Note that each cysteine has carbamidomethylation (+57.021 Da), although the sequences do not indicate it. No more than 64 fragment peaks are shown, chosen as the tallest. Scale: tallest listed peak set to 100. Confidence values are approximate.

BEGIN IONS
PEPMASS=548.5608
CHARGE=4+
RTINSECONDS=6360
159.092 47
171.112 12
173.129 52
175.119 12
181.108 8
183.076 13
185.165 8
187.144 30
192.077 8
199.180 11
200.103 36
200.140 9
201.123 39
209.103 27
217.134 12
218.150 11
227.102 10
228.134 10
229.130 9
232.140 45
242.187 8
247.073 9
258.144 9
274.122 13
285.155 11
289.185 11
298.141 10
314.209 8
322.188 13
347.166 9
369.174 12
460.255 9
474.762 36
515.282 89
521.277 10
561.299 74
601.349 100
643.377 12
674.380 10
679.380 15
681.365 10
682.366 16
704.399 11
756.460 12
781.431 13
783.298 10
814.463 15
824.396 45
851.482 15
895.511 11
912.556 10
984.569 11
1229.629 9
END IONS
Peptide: AQAHILSIKDMAGVLKPEAAK, probability 99%
Error: -2.4 ppm | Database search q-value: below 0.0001 | Protein match: Pyruvate carboxylase 1 (pyc-1, O17732) | Protein's organism: Caenorhabditis elegans | Observed mass: 2190.214 Da
Peak assignments: 218.150 is y2, 289.185 is y3, 515.282 is y5, 258.144 is y5 2+, 643.377 is y6, 322.188 is y6 2+, 756.460 is y7, 912.556 is y9, 679.380 is y13 2+, 200.103 is b2, 521.277 is b5, 682.366 is b20 3+, 200.140 is y2-H2O, 201.123 is y2-NH3, 895.511 is y9-NH3, 183.076 is b2-NH3, 228.134 is int AGV, 298.141 is int PEA, 314.209 is int ILS, 369.174 is int PEAA

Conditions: Species sampled: Caenorhabditis elegans. The digest was prepared with trypsin. Spectra from Q Exactive HF, fragmentation method HCD.